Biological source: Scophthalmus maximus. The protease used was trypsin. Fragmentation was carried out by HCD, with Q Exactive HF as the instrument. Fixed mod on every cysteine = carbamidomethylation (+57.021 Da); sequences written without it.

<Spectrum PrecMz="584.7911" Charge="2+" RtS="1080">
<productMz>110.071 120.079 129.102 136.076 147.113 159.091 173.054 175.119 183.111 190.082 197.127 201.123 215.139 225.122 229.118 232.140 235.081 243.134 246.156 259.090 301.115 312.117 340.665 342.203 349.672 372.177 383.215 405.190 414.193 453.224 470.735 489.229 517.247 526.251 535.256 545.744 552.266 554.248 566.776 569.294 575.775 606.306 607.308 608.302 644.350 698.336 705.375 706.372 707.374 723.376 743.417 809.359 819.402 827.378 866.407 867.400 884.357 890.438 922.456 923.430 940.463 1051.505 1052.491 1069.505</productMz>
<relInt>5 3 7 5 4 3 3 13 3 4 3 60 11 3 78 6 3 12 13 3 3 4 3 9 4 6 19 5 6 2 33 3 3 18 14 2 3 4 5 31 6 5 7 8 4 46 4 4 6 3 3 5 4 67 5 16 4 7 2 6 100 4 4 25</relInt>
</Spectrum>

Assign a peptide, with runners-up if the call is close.
VELEEWHAR
Match confidence: high, 99%

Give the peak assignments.
imm(H) at 110.071 | imm(W) at 159.091 | y(1) at 175.119 | a(2) at 201.123 | int(EL-CO) at 215.139 | int(EL-H2O) at 225.122 | b(2) at 229.118 | int(EL) at 243.134 | y(2) at 246.156 | int(EE) at 259.090 | y(5)-H2O^2 at 340.665 | b(3) at 342.203 | y(5)^2 at 349.672 | int(ELE) at 372.177 | y(3) at 383.215 | y(6)-H2O^2 at 405.190 | y(6)^2 at 414.193 | y(7)^2 at 470.735 | y(8)-H2O^2 at 526.251 | y(8)^2 at 535.256 | y(4)-NH3 at 552.266 | y(4) at 569.294 | y(5) at 698.336 | y(6) at 827.378 | y(7)-H2O at 922.456 | b(7) at 923.430 | y(7) at 940.463 | y(8) at 1069.505

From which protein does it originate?
Bifunctional UDP-N-acetylglucosamine 2-epimerase/N-acetylmannosamine kinase (SMAX5B_007359, A0A2U9BPI2), residues 910 to 918; it is shared, with other genes numbering 2.

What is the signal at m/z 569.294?
The annotation at m/z 569.294 is y(4), which stands for the last 4 residues (WHAR), charge 1+.